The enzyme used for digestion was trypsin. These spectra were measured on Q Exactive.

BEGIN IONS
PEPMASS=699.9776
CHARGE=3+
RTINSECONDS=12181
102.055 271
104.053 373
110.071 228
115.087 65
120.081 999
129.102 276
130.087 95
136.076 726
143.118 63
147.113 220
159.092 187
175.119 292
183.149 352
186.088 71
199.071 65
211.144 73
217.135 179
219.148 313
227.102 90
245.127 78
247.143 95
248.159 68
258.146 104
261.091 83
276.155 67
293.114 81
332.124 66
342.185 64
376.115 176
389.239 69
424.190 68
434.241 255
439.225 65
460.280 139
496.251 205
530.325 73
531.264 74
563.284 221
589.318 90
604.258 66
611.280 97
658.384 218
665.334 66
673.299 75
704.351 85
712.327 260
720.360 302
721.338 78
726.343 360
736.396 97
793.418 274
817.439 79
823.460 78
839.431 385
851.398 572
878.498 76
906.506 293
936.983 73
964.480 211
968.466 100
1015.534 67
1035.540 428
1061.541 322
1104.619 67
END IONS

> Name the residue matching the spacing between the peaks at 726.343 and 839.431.
The spacing of 113.088 matches leucine or isoleucine (L/I), whose residue mass is 113.084.

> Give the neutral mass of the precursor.
Neutral mass = 3 × (m/z − 1.00728) = 2096.911 Da.

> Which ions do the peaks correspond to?
mz,ion
147.11,y(1)
248.16,y(2)
434.24,y(3)
563.28,y(4)
726.34,y(5)
839.43,y(6)
968.47,y(7)
247.14,b(2)
129.10,y(1)-18
130.09,y(1)-17
219.15,a(2)
376.12,int. MDE
102.06,Imm-E
104.05,Imm-M
120.08,Imm-F
136.08,Imm-Y
159.09,Imm-W

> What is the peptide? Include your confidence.
FVMDEVYDMELYEWTK
Confidence: 99%

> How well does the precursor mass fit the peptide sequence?
Calculation gives m/z 699.9776, hence an error of -0.1 ppm.

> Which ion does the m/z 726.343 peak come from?
The peak at m/z 726.343 belongs to y(5), i.e. the last 5 residues (YEWTK), charge 1+.